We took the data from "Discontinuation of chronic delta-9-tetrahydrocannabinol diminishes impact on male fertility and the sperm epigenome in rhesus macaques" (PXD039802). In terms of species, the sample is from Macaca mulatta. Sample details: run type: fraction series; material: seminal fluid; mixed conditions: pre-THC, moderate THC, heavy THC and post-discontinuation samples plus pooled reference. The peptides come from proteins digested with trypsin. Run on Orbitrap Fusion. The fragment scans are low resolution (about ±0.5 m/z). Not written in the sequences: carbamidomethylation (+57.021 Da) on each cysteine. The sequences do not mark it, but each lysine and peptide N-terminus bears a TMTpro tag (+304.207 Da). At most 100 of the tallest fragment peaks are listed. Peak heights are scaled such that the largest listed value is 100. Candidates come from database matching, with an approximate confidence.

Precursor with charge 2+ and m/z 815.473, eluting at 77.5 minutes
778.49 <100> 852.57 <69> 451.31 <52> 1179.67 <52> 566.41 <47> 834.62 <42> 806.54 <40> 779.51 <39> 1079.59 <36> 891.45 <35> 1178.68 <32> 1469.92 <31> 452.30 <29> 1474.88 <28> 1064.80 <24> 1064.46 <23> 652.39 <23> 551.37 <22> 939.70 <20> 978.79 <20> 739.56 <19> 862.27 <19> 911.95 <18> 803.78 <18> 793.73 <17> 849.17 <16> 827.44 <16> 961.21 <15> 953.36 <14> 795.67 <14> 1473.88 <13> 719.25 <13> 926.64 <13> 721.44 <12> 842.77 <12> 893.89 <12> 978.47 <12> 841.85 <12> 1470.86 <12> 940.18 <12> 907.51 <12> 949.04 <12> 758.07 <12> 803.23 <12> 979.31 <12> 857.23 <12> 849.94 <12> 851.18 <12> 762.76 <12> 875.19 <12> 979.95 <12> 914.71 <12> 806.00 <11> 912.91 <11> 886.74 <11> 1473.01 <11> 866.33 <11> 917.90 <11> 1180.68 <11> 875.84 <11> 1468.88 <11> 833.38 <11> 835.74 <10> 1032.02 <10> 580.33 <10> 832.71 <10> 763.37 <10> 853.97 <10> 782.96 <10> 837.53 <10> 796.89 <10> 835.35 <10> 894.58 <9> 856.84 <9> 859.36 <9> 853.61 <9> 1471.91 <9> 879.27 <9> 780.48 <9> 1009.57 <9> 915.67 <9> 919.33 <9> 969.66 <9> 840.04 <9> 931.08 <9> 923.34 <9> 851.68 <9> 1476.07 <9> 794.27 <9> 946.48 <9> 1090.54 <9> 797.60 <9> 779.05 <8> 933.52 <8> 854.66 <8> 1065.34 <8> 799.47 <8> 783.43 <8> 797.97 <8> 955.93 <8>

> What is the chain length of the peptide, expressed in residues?
The peptide is 9 residues long.

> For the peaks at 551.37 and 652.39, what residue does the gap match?
A residue mass of 101.05, that of threonine (T), matches the observed gap of 101.02.

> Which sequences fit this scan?
1. FVTSLPDDK (99%)

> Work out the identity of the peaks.
y1 at 451.31; b1 at 452.30; b2 at 551.37; y2 at 566.41; b3 at 652.39; b4-18 at 721.44; y4 at 778.49; precursor-18(2+) at 806.54; b5-18 at 834.62; b5 at 852.57; b5 13C at 853.61; y5 at 891.45; y6 at 978.47; y7 at 1079.59; y8 at 1178.68; b8 at 1179.67; b8 13C at 1180.68

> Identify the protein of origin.
Tripeptidyl-peptidase 2 (TPP2, F7HFA8), residues 950 to 958; the same sequence is also encoded elsewhere (other genes: 1).

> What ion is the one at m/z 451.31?
m/z 451.31 is due to y1, that is, the last residue (K), charge 1+.